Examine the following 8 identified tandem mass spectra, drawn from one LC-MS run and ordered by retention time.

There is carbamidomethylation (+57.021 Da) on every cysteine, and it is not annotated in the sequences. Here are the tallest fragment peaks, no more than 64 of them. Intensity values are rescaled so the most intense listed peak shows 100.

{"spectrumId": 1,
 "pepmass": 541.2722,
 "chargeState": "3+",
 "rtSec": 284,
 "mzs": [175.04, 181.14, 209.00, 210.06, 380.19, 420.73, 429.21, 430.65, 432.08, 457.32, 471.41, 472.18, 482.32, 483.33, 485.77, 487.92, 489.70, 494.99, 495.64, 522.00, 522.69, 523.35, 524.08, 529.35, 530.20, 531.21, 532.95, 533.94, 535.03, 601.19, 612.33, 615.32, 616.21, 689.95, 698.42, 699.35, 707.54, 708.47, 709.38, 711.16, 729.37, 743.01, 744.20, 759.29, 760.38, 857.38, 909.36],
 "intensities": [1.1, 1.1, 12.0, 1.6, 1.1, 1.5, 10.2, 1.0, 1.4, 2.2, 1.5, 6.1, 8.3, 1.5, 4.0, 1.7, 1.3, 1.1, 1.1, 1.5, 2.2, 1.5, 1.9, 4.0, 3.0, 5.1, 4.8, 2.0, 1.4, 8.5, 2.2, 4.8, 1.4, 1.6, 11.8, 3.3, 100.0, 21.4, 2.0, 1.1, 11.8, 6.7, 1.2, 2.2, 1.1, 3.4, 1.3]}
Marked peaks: y4 457.32, y8 759.29, y15^2+ 707.54, y16^2+ +A 743.01, b2 +HA 209.00, y15-18^2+ 698.42, y8 isotope 760.38
Sequence: HAPSPSANTGSASPGKR
Estimated probability: 0.99
Chemical formula: C66H108N24O24 | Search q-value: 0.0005 | Source protein: Poly(A) polymerase I (pcnB, A0AAW4Q6U6) | Precursor neutral mass: 1620.795 Da

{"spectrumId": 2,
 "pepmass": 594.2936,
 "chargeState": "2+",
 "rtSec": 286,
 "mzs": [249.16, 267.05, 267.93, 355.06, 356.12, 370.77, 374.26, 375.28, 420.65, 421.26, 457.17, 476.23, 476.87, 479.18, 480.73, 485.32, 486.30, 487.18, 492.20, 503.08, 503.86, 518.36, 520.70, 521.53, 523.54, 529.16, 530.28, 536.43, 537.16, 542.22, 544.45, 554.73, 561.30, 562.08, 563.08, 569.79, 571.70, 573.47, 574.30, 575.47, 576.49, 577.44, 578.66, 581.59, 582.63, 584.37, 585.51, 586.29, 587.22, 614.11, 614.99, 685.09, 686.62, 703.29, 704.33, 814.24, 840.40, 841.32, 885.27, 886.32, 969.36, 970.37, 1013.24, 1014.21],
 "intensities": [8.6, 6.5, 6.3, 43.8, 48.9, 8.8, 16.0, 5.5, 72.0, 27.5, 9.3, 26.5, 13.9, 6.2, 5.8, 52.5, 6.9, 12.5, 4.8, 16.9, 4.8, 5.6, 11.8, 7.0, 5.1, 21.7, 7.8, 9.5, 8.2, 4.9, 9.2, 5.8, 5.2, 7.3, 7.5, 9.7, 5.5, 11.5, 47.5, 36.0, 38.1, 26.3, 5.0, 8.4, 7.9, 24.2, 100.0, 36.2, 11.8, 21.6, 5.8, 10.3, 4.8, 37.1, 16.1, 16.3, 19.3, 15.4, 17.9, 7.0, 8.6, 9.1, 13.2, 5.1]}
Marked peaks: y3 +AKR 374.26, y4 +E 503.08, y5 +A 574.30, y6 +E 703.29, y7 +H 840.40, y7^2+ 420.65, y8 +E 969.36, y9^2+ +A 520.70, b5 614.11, b6 +A 685.09, b7 +E 814.24, b8 +A 885.27, b9 +K 1013.24, y3-18 356.12, a4 457.17, y8^2+ or b4 485.32, precursor-18^2+ 585.51, y3 isotope 375.28, b5 isotope 614.99, y6 isotope 704.33, b8 isotope 886.32, b9 isotope 1014.21
Sequence: FAEHEAEAKR
Estimated probability: 0.99
Chemical formula: C51H78N16O17 | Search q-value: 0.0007 | Source protein: Glycine--tRNA ligase alpha subunit (glyQ, A0ABN9I7L2) | Precursor neutral mass: 1186.573 Da

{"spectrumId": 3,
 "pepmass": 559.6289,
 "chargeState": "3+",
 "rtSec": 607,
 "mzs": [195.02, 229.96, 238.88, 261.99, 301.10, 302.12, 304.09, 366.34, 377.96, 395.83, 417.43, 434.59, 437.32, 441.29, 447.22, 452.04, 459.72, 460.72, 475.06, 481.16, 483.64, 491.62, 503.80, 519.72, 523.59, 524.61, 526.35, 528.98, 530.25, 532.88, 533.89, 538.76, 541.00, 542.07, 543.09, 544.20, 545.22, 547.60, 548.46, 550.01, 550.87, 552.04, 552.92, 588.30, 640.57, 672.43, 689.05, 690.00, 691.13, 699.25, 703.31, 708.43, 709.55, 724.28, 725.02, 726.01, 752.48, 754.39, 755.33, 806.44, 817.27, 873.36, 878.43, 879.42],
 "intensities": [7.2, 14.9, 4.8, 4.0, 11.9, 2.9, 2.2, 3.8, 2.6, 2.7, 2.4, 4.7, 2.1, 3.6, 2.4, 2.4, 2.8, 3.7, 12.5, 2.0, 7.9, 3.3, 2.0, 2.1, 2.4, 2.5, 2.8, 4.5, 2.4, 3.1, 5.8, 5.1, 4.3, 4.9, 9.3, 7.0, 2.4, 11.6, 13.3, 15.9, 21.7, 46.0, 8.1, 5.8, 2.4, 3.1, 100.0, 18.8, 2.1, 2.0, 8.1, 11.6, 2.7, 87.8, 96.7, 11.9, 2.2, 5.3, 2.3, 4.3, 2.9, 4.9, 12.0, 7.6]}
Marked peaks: y6 672.43, y13^2+ 689.05, y14^2+ +A 724.28, b2 +TQ 229.96, b3 +A 301.10, b11^2+ 552.04, b14^2+ +ALE 708.43
Sequence: TQAPAQVTAHPALESR
Estimated probability: 0.99
Chemical formula: C71H117N23O24 | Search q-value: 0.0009 | Precursor neutral mass: 1675.865 Da

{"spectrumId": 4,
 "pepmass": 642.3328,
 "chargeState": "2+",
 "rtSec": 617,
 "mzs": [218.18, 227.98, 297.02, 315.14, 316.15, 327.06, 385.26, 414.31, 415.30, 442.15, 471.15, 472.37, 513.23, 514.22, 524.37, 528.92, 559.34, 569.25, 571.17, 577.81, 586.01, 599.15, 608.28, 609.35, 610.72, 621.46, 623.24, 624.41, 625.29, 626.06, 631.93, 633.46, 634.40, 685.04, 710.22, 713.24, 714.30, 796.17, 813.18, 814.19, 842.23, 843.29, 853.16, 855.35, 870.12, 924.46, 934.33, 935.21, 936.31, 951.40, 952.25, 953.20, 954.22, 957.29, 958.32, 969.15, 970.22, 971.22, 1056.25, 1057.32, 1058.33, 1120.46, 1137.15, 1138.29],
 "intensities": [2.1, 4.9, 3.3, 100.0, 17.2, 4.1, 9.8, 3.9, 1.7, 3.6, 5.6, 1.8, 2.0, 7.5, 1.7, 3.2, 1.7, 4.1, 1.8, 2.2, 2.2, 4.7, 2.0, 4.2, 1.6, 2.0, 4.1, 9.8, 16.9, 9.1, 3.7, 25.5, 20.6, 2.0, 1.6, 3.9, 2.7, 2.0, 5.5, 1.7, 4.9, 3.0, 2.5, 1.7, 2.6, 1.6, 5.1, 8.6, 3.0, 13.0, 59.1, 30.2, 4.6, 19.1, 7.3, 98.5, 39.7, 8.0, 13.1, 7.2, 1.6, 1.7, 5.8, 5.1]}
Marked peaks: y2 +AK 218.18, y3 +P 315.14, y5 +GV 471.15, y6 +Q 599.15, y7 +N 713.24, y9 +DE 957.29, y10 +V 1056.25, b2 +IN 227.98, b3 +V 327.06, b4 +D 442.15, b7 +ENQ 813.18, b8 +G 870.12, b9 +V 969.15, y3-18 297.02, b8-17 853.16, b9-18 951.40, b9-17 952.25, precursor-18^2+ 633.46, b7 isotope 814.19, b9-17 isotope 953.20, y9 isotope 958.32, b9 isotope 970.22, y10 isotope 1057.32
Sequence: INVDENQGVPAK
Estimated probability: 0.99
Chemical formula: C54H90N16O20 | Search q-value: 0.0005 | Source protein: Thioredoxin (Rpic_1032, B2U9S2) | Precursor neutral mass: 1282.651 Da

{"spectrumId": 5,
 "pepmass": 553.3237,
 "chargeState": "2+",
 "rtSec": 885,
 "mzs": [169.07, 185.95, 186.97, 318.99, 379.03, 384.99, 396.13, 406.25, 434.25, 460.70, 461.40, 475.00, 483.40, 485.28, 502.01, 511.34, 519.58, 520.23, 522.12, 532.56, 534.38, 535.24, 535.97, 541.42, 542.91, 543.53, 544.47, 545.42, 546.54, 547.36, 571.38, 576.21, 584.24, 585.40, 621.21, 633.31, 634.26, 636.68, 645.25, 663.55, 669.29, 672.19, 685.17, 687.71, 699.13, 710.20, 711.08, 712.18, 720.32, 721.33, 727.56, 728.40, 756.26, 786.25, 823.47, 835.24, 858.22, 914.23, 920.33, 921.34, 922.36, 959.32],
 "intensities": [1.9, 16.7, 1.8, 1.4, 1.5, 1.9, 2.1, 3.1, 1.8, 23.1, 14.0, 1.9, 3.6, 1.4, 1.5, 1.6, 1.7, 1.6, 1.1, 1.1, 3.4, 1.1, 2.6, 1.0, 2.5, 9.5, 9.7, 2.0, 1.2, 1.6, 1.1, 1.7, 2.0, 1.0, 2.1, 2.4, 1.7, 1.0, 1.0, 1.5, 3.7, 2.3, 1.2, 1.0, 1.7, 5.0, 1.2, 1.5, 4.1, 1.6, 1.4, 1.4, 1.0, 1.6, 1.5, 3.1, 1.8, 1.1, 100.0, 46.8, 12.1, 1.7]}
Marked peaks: y5 710.20, y7 +PL 920.33, y7^2+ 460.70, b2 +GK 185.95, b4 +PL 396.13, b6 +YL 672.19, precursor-18^2+ 544.47, y5 isotope 711.08, y7 isotope 921.34
Sequence: GKPLYLWTK
Estimated probability: 0.99
Chemical formula: C55H84N12O12 | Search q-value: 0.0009 | Precursor neutral mass: 1104.633 Da

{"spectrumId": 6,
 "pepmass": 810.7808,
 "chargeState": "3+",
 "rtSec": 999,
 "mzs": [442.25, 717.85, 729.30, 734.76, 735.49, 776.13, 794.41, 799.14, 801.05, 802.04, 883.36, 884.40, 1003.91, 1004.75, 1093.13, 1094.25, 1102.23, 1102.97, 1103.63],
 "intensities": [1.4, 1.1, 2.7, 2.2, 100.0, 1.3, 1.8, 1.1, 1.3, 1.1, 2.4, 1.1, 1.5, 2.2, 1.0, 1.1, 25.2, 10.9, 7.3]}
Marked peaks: y7 729.30, y9 +PG 883.36, y21^2+ 1102.23, y21^3+ 735.49, y9 isotope 884.40
Sequence: NIPVGTTIHCVEILPGKGAQVAR
Estimated probability: 0.90
Chemical formula: C106H180N32O31S | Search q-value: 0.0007 | Source protein: Large ribosomal subunit protein uL2 (rplB, B2UEL6) | Precursor neutral mass: 2429.321 Da

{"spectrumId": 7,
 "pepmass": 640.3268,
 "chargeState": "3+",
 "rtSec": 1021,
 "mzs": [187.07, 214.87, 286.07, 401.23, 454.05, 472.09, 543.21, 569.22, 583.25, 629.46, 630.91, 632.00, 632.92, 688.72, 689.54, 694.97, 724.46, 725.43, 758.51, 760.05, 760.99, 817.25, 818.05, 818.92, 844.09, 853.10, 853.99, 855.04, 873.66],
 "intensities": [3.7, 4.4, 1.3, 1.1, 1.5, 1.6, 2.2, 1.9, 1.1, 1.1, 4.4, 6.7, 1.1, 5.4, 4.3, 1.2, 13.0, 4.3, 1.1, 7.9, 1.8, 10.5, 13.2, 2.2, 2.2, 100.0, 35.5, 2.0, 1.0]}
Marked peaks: y10^2+ 632.00, y11^2+ +N 688.72, y12^2+ +A 724.46, y13^2+ +A 760.05, y14^2+ +D 817.25, y15^2+ +A 853.10, b2 +TL 214.87, b6 543.21, a2 187.07
Sequence: TLADAANPTYVDKTWPR
Estimated probability: 0.99
Chemical formula: C86H131N23O27 | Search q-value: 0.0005 | Precursor neutral mass: 1917.959 Da

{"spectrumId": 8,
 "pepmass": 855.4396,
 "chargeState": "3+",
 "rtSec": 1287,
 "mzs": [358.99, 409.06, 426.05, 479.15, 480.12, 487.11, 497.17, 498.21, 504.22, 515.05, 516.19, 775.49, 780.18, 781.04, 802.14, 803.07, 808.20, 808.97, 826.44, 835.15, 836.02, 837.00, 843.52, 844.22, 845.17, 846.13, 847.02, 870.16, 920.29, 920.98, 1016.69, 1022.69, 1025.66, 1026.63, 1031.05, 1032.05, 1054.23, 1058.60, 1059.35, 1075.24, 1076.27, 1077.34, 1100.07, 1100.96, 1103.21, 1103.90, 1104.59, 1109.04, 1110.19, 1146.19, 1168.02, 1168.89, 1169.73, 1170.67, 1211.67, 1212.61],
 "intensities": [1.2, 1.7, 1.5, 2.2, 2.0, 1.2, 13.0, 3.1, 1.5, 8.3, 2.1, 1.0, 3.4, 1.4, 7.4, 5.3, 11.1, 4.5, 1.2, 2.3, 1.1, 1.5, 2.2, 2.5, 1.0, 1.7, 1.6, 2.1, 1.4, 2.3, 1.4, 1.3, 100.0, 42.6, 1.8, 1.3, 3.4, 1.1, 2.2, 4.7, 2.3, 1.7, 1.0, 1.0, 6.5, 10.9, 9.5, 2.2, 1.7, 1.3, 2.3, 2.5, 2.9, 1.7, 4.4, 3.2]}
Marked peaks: y16^2+ 870.16, y19^2+ +PIT 1025.66, y20^2+ +V 1075.24, y21^2+ +G 1103.90, y22^2+ +E 1168.02, y23^2+ +S 1211.67, y23^3+ 808.20, b6 515.05, b22^2+ 1109.04, b6-18 497.17, b6-18 isotope 498.21, b6 isotope 516.19
Sequence: AASEGVPITSAHPLAEWETLGVNSK
Estimated probability: 0.90
Chemical formula: C113H178N30O38 | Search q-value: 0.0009 | Source protein: Bifunctional protein GlmU (glmU, B2UD47) | Precursor neutral mass: 2563.297 Da

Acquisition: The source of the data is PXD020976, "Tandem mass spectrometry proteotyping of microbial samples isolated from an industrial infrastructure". Peptides were produced with trypsin as the protease. Measurements were performed with LTQ Orbitrap as the instrument. Low-resolution MS/MS; allow 0.5 m/z on fragment masses.